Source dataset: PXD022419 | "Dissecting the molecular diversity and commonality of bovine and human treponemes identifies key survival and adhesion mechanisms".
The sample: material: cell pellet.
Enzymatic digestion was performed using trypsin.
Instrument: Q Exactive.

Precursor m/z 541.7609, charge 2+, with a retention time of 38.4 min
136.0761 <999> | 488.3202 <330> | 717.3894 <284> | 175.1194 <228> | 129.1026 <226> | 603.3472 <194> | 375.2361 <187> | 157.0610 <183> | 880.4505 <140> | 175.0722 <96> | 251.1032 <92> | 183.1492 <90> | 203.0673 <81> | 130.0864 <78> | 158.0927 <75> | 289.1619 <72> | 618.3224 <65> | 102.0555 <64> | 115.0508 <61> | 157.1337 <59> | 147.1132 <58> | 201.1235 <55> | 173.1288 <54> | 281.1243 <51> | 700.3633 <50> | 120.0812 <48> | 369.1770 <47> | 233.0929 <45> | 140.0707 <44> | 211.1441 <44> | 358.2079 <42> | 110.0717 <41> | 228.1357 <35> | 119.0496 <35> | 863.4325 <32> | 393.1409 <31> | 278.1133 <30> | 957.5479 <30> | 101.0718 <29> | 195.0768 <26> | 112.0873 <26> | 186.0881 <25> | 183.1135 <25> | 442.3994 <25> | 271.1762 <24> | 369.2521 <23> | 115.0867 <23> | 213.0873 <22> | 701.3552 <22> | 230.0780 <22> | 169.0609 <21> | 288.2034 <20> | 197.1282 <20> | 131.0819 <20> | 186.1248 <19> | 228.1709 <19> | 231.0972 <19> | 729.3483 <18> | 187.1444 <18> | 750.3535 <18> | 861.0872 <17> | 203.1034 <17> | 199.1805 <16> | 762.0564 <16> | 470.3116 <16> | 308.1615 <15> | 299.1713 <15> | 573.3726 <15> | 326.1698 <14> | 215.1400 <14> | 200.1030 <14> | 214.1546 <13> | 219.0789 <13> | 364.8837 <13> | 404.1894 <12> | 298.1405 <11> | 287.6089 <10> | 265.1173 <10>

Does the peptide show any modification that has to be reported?
No, none.

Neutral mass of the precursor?
1081.507 Da, found by subtracting 1.00728 from the m/z and multiplying the difference by 2.

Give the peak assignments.
imm. R-NH3 = 112.0873; imm. Y = 136.0761; y1-NH3 = 158.0927; internal IS-CO = 173.1288; a2 = 175.0722; y1 = 175.1194; internal IS-H2O = 183.1135; internal IS = 201.1235; b2 = 203.0673; internal ND = 230.0780; y2-NH3 = 271.1762; internal YN = 278.1133; y2 = 288.2034; y3-NH3 = 358.2079; y3 = 375.2361; internal DYN = 393.1409; y4-H2O = 470.3116; y4 = 488.3202; y5 = 603.3472; y6-NH3 = 700.3633; y6 = 717.3894; y7-NH3 = 863.4325; y7 = 880.4505

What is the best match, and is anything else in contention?
1. SDYNDISLR (0.99)

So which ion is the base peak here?
The ion at m/z 136.0761 is imm. Y, corresponding to the immonium ion of tyrosine.

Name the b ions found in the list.
b2.

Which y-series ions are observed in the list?
y1, y2, y3, y4, y5, y6 and y7.